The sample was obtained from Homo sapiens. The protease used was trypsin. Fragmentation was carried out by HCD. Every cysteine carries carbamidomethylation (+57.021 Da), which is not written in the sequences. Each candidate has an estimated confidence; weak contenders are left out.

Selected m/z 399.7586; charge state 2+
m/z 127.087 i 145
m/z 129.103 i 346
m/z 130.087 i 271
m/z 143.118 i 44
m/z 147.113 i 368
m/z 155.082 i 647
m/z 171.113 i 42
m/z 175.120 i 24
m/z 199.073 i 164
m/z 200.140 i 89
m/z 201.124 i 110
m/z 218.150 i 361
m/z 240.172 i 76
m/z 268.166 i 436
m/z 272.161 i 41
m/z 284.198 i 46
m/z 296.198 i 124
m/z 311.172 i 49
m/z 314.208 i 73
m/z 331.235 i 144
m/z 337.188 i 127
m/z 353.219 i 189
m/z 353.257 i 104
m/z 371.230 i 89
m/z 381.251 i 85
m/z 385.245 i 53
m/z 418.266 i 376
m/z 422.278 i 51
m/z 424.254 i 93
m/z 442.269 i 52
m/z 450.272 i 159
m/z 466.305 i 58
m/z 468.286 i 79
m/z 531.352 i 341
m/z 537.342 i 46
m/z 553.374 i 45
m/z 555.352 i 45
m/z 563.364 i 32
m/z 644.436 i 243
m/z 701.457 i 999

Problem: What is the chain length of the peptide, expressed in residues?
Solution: 8 residues long.

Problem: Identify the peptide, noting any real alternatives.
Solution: PGLLSLAK (0.99)

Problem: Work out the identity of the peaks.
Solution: 127.09 (a2) | 129.10 (y1-H2O) | 130.09 (y1-NH3) | 143.12 (internal GL-CO) | 147.11 (y1) | 155.08 (b2) | 171.11 (internal GL) | 200.14 (y2-H2O) | 201.12 (y2-NH3) | 218.15 (y2) | 240.17 (a3) | 268.17 (b3) | 272.16 (internal SLA) | 284.20 (internal GLL) | 314.21 (y3-NH3) | 331.24 (y3) | 353.26 (a4) | 371.23 (internal GLLS) | 381.25 (b4) | 385.25 (internal LSLA) | 418.27 (y4) | 450.27 (b5-H2O) | 468.29 (b5) | 531.35 (y5) | 644.44 (y6) | 701.46 (y7)